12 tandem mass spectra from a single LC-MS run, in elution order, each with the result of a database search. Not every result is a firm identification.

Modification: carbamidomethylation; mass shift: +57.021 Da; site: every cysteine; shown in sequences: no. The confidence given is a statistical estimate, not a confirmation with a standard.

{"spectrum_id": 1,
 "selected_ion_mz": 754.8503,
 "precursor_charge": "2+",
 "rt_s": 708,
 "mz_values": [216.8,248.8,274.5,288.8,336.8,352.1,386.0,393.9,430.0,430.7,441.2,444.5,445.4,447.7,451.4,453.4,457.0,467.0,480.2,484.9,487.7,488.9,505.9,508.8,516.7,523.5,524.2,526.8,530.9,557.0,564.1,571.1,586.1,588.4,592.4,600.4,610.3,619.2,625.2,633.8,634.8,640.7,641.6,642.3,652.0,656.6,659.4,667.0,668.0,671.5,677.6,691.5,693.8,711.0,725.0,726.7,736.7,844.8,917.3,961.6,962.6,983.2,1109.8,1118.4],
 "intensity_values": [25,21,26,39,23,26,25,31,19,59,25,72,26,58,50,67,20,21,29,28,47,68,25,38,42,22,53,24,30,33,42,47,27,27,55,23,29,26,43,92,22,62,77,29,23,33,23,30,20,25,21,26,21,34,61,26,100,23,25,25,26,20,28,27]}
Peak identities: no ion series assigned
Proposed peptide: none found
Precursor neutral mass: 1507.686 Da

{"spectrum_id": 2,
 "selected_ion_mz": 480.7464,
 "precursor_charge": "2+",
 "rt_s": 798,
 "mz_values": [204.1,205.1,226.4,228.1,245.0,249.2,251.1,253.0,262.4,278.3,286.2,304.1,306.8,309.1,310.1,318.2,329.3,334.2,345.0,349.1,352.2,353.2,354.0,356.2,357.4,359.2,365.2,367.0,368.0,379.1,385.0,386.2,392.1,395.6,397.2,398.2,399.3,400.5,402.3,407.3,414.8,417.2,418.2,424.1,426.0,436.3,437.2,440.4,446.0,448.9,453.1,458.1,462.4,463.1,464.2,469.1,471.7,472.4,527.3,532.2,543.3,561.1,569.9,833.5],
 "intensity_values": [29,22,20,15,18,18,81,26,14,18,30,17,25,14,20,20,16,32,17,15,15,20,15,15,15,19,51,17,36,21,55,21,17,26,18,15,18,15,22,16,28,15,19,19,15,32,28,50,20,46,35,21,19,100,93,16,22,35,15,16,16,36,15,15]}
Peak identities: no ion series assigned
Proposed peptide: unidentified
Precursor neutral mass: 959.478 Da

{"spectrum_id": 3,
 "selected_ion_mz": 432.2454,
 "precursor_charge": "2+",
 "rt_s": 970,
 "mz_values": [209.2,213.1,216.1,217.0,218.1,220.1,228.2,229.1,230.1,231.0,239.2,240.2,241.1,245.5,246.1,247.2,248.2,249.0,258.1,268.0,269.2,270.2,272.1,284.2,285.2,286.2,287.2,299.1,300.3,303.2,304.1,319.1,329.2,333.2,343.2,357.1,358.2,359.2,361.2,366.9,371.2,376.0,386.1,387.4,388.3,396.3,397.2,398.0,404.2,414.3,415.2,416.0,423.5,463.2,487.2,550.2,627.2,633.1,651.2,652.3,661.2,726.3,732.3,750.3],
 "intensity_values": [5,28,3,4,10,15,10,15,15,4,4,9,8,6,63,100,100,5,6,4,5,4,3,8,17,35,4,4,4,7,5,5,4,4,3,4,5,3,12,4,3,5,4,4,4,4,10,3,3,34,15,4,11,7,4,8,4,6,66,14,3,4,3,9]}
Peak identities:
y2: 218.1
y3: 319.1
y5: 463.2
y6: 550.2
y7: 651.2
y8: 750.3
b2: 213.1
y4-H2O: 358.2
a3: 286.2
precursor-H2O(2+): 423.5
y7 13C: 652.3
Proposed peptide: LVTSSGTAK - 95%
Chemical formula: C36H66N10O14
Taxon: Bacillus subtilis
Precursor neutral mass: 862.476 Da
Residues the ladder does not order: S5-G6, A8-K9

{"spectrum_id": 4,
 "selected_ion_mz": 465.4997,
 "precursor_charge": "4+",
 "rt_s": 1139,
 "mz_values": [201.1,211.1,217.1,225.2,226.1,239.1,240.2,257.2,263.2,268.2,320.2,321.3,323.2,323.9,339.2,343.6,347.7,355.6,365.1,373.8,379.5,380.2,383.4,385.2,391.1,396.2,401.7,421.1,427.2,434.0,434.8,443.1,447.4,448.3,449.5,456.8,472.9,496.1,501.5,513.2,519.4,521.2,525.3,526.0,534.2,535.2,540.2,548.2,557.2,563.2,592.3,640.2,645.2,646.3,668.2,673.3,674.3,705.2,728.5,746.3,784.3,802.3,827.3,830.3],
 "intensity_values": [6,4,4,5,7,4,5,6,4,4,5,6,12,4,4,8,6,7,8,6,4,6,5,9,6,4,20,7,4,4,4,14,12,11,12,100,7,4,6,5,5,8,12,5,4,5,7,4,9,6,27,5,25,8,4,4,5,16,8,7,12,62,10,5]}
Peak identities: no ion series assigned
Proposed peptide: no reliable match
Precursor neutral mass: 1857.970 Da

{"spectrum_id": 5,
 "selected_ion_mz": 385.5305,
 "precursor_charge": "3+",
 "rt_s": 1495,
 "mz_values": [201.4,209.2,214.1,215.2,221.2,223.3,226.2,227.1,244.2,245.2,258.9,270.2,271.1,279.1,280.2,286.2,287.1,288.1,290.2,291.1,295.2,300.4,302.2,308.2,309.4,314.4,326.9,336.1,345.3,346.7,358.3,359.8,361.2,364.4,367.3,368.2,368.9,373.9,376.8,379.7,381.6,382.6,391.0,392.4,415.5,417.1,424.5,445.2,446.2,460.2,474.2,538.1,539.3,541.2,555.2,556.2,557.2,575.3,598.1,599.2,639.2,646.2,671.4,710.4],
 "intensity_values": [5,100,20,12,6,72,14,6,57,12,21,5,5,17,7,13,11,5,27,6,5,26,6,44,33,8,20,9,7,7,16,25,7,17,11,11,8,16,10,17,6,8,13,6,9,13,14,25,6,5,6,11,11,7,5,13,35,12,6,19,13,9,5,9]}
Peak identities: no ion series assigned
Proposed peptide: none found
Precursor neutral mass: 1153.570 Da

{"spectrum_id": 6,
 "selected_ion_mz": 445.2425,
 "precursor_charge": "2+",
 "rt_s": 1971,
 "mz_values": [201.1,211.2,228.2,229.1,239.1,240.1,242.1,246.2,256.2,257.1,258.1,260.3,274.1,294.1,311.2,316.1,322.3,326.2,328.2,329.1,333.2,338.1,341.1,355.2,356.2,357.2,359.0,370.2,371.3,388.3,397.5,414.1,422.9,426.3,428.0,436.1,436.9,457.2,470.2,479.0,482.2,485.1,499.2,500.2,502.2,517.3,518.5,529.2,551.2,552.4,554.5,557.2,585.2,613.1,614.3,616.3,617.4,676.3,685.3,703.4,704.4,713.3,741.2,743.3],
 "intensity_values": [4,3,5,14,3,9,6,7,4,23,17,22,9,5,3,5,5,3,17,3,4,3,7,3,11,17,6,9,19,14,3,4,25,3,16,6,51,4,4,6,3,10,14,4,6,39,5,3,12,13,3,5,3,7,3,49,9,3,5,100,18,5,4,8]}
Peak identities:
y2: 260.3
y3: 388.3
y4: 517.3
y5: 616.3
y6: 703.4
b2: 274.1
b4: 502.2
b6: 743.3
y2-H2O: 242.1
y3-H2O: 370.2
y3-NH3: 371.3
y4-H2O: 499.2
y6-H2O: 685.3
b2-H2O: 256.2
b3-H2O: 355.2
b5-NH3: 613.1
a2: 246.2
b5-NH3 13C: 614.3
y5 13C: 617.4
y6 13C: 704.4
Proposed peptide: WSVEQIK - 99%
Chemical formula: C41H64N10O12
Taxon: Bacillus subtilis
Precursor neutral mass: 888.470 Da
Residues the ladder does not order: none

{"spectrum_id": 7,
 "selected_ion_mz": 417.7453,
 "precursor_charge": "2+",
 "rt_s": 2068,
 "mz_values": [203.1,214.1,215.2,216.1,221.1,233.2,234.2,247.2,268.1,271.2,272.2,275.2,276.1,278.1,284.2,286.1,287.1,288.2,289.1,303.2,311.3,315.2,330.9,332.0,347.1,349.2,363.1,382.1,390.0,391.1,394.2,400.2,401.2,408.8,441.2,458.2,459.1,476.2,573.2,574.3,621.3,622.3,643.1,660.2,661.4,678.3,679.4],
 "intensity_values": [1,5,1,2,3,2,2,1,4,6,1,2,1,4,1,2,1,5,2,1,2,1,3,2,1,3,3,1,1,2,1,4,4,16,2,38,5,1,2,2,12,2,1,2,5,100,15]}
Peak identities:
y2: 288.2
y3: 401.2
y4: 458.2
y5: 621.3
y6: 678.3
b3: 214.1
y2-NH3: 271.2
y6-NH3: 661.4
a4: 349.2
precursor-H2O(2+): 408.8
y4 13C: 459.1
y5 13C: 622.3
y6 13C: 679.4
Proposed peptide: GVGYGILR - 95%
Chemical formula: C38H63N11O10
Precursor neutral mass: 833.476 Da
Residues the ladder does not order: G1-V2, L7-R8

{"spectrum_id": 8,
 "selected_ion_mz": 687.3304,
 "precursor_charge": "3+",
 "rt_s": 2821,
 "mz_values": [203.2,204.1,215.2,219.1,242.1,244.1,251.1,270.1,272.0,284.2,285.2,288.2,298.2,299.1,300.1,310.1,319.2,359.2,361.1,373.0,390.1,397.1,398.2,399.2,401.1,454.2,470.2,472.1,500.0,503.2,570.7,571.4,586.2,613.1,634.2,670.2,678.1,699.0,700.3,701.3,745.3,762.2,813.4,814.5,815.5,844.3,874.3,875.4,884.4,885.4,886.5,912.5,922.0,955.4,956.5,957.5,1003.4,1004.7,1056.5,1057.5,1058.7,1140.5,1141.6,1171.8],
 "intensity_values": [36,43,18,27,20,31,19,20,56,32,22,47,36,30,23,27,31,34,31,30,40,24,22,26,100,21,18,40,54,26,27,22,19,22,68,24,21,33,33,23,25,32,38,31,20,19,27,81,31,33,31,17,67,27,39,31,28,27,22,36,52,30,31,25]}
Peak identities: no ion series assigned
Proposed peptide: not identified
Precursor neutral mass: 2058.969 Da

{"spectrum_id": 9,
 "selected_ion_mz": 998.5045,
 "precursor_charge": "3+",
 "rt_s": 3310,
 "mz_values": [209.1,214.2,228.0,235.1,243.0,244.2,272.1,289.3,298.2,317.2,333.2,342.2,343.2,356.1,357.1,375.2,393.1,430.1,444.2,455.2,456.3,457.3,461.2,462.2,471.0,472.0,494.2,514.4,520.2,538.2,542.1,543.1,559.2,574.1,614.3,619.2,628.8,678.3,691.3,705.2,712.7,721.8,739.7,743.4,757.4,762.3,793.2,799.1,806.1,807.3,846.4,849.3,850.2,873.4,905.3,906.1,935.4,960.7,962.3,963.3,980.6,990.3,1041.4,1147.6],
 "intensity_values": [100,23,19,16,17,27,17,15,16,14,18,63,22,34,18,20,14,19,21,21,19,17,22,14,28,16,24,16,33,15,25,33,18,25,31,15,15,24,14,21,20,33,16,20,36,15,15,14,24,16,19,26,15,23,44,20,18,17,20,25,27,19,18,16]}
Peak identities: no ion series assigned
Proposed peptide: no confident match
Precursor neutral mass: 2992.492 Da

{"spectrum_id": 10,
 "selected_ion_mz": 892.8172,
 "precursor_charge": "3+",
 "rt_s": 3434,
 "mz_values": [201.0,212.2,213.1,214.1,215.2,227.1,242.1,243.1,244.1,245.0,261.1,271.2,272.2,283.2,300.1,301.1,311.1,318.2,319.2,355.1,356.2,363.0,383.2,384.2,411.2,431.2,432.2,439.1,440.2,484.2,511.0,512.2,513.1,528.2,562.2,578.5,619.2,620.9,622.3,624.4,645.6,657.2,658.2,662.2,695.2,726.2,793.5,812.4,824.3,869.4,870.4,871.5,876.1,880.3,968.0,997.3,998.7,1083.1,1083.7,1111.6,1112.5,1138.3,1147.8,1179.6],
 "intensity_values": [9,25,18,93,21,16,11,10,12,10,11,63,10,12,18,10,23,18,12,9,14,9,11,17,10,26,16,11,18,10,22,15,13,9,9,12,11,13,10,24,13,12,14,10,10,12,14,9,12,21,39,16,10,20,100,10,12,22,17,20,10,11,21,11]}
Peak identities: no ion series assigned
Proposed peptide: no peptide assigned
Precursor neutral mass: 2675.430 Da

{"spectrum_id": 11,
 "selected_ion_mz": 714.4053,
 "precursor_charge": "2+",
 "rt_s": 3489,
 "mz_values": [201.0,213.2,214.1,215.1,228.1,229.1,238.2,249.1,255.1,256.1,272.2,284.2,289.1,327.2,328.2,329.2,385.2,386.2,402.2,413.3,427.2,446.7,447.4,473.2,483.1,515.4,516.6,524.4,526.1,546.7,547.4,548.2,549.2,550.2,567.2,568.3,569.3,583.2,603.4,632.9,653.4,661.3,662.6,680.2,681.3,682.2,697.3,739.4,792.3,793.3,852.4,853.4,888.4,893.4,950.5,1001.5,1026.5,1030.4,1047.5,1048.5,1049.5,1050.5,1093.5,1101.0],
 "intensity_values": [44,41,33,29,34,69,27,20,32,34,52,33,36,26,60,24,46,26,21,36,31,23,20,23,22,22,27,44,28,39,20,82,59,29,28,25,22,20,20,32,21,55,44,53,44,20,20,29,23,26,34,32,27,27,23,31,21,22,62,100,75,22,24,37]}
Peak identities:
y5: 603.4
y8: 888.4
y9: 1001.5
b2: 229.1
b3: 328.2
b4: 427.2
y2-H2O: 228.1
a2: 201.0
Proposed peptide: DLVVLDGIDLEVK - 45%
Precursor neutral mass: 1426.796 Da

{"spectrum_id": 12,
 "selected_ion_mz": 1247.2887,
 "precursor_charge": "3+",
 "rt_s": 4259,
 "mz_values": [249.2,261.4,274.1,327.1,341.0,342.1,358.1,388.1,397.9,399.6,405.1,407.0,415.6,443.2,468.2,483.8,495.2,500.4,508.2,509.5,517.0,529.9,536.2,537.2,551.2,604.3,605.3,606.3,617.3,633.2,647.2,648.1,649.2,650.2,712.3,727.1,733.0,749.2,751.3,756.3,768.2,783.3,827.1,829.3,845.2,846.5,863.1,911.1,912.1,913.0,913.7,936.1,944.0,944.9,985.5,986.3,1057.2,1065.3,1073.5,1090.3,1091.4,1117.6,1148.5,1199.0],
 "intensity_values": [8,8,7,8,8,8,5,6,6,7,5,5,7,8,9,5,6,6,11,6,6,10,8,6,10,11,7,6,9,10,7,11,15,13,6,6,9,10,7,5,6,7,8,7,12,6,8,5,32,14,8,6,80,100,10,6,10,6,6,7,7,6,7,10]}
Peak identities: no ion series assigned
Proposed peptide: no peptide assigned
Precursor neutral mass: 3738.844 Da

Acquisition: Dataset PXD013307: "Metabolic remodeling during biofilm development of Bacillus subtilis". The sample under study is from Bacillus subtilis subsp. subtilis NCIB 3610 = ATCC 6051 = DSM 10. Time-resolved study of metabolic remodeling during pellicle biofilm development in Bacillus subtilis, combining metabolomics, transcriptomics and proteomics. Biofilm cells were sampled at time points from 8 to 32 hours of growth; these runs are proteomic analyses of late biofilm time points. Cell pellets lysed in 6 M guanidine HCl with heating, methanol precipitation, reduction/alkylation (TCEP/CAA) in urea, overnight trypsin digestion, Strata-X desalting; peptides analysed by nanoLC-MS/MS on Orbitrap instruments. Conditions of this sample: strain: NCIB 3610; material: pellicle biofilm cells; time: 32 h. Proteins were proteolysed with trypsin. Fragmentation: HCD. Fragment masses are of low resolution, good to about 0.5 m/z.